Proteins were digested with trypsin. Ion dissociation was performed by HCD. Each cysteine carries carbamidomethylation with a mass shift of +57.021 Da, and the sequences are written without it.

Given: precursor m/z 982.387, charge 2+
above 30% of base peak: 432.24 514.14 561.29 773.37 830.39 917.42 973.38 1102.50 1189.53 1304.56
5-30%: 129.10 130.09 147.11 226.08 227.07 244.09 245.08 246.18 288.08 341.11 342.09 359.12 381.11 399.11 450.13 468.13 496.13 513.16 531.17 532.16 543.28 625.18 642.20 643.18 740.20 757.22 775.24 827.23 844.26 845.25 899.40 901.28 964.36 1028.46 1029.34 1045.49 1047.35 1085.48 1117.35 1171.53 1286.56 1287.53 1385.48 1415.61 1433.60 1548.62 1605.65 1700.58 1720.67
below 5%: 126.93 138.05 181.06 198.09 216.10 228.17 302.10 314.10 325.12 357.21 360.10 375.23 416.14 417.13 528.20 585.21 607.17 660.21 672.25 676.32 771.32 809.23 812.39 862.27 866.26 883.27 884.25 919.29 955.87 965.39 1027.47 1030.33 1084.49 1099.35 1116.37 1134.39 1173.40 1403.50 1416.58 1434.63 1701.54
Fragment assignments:
147.11,y1
246.18,y2
375.23,y3
432.24,y4
561.29,y5
676.32,y6
773.37,y7
830.39,y8
917.42,y9
1045.49,y10
1102.50,y11
1189.53,y12
1304.56,y13
1433.60,y14
1548.62,y15
1605.65,y16
1720.67,y17
244.09,b2
359.12,b3
416.14,b4
531.17,b5
660.21,b6
775.24,b7
862.27,b8
919.29,b9
1047.35,b10
1134.39,b11
129.10,y1-H2O
130.09,y1-NH3
228.17,y2-H2O
357.21,y3-H2O
543.28,y5-H2O
812.39,y8-H2O
899.40,y9-H2O
1027.47,y10-H2O
1028.46,y10-NH3
1084.49,y11-H2O
1085.48,y11-NH3
1171.53,y12-H2O
1286.56,y13-H2O
1287.53,y13-NH3
1415.61,y14-H2O
1416.58,y14-NH3
226.08,b2-H2O
227.07,b2-NH3
341.11,b3-H2O
342.09,b3-NH3
399.11,b4-NH3
513.16,b5-H2O
514.14,b5-NH3
642.20,b6-H2O
643.18,b6-NH3
757.22,b7-H2O
844.26,b8-H2O
845.25,b8-NH3
901.28,b9-H2O
1029.34,b10-H2O
1030.33,b10-NH3
1116.37,b11-H2O
1117.35,b11-NH3
1173.40,b12-H2O
1385.48,b14-H2O
1700.58,b17-H2O
1701.54,b17-NH3
216.10,a2
973.38,prec-H2O++
245.08,internal-DE
288.08,internal-DDG
302.10,internal-GDE
360.10,internal-DED
417.13,internal-DGDE
Candidates:
- QDDGDEDSGQSGPDEGEVK	0.99
Chemical formula: C75H114N22O40
Monoisotopic mass: 1962.7563 Da
Bonds covered: 17 of 18
Neutral mass: 1962.759 Da
Termini: one end was not made by the enzyme
Residues whose order the peaks leave open: Q1-D2